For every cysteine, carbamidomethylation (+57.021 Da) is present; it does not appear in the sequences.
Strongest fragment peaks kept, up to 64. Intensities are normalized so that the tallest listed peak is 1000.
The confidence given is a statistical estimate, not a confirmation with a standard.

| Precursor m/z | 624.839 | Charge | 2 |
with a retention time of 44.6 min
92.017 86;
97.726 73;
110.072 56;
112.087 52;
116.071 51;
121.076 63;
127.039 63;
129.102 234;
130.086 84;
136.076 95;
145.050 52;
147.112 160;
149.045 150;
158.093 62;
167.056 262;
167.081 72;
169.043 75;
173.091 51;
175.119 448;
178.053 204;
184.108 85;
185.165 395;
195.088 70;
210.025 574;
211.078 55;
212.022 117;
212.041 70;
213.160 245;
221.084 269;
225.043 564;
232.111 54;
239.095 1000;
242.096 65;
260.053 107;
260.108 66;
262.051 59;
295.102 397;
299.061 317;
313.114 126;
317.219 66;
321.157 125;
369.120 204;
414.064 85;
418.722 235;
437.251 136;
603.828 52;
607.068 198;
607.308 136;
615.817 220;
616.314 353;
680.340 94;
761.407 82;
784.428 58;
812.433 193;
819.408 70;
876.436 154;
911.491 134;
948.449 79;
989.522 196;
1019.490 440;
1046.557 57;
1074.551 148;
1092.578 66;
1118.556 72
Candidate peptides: {"IVAERNEVYR": "99%"}
PTMs: none
Theoretical neutral mass: 1247.6622 Da
Bond coverage: 6 of 9
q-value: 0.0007
Protein match: RalA-binding protein 1 (Rlip, Q9VDG2)
Precursor neutral mass: 1247.663 Da
Ion assignments: 112.087: imm R-NH3; 136.076: imm Y; 158.093: y1-NH3; 175.119: y1; 185.165: a2; 213.160: b2; 321.157: y2-NH3; 418.722: y6++; 437.251: y3; 680.340: y5; 784.428: a7; 812.433: b7; 819.408: y6-NH3; 911.491: b8; 948.449: y7-NH3; 1019.490: y8-NH3; 1046.557: a9; 1074.551: b9; 1118.556: y9-NH3

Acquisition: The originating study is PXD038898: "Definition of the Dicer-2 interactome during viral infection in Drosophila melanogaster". Sample source (organism): Drosophila melanogaster. The sample was digested using trypsin. Instrument: Q Exactive.